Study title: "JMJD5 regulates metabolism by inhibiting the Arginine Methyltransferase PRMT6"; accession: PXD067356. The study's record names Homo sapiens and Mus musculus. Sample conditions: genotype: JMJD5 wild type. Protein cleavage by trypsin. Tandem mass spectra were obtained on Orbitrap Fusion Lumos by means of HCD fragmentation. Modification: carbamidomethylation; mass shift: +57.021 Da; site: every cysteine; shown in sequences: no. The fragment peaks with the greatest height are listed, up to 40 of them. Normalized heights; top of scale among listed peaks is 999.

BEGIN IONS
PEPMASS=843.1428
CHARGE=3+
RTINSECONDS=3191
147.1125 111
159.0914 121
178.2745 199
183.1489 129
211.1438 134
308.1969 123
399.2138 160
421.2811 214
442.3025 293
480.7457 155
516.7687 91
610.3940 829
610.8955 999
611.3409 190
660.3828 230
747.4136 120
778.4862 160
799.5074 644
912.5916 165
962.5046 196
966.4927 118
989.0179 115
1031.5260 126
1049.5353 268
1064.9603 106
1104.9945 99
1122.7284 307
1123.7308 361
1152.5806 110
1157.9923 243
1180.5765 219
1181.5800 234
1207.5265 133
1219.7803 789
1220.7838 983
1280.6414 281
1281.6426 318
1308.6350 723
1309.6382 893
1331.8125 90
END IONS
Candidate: YRNILSSQSMQPPIIPLFPVVK
Confidence: 99%
Molecular formula: C118H191N29O30S; Monoisotopic mass: 2526.4032 Da; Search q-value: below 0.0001
What each peak is:
147.1125 → y1
183.1489 → int. PI-CO
211.1438 → int. PI
308.1969 → int. PPI
421.2811 → int. PPII
442.3025 → y4
610.3940 → y11 2+
610.8955 → y11 2+ 13C
660.3828 → b5
747.4136 → b6
799.5074 → y7
912.5916 → y8
962.5046 → b8
1031.5260 → b9-H2O
1049.5353 → b9
1122.7284 → y10
1123.7308 → y10 13C
1152.5806 → a10
1180.5765 → b10
1181.5800 → b10 13C
1219.7803 → y11
1220.7838 → y11 13C
1280.6414 → a11
1281.6426 → a11 13C
1308.6350 → b11
1309.6382 → b11 13C